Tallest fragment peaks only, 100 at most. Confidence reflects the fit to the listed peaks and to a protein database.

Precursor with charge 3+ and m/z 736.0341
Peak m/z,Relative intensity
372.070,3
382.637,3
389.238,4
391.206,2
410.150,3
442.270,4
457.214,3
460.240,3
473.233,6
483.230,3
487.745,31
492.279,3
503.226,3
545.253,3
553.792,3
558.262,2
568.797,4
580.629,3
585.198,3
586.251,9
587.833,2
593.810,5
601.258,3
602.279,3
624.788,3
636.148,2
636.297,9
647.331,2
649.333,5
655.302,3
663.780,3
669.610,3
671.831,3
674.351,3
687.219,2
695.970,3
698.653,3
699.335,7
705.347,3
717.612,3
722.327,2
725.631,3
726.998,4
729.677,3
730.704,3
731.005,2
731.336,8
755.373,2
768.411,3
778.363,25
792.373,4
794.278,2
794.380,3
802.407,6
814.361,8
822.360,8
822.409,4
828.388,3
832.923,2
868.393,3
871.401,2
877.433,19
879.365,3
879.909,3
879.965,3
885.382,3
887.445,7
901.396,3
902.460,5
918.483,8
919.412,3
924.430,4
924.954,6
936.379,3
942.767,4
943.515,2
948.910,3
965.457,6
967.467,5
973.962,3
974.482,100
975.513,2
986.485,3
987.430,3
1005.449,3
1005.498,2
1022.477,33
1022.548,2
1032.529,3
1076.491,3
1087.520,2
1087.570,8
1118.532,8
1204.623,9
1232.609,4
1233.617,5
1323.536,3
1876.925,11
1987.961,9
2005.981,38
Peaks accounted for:
y3	389.24
ETNK internal	473.23
b8++	483.23
y8++	487.75
b9-NH3++	503.23
b5	545.25
PVMEE internal	586.25
y5	647.33
PVMEEL internal	699.34
y6	778.36
y14-H2O++	822.41
y7	877.43
b8	965.46
y8	974.48
b9-NH3	1005.45
b9	1022.48
y9	1087.57
a11	1204.62
b11	1232.61
b11 isotope	1233.62
y16	1876.93
y17-H2O	1987.96
y17	2005.98
Match: SIETNKYEGPLPVMEELEK
Est. probability: 0.99
Precursor error: -3.2 ppm
Matched intensity: 56%
Bonds covered: 11 of 18
Observed mass: 2205.080 Da

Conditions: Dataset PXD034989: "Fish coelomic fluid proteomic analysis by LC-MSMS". The proteins had been digested by trypsin. Recorded on timsTOF Pro.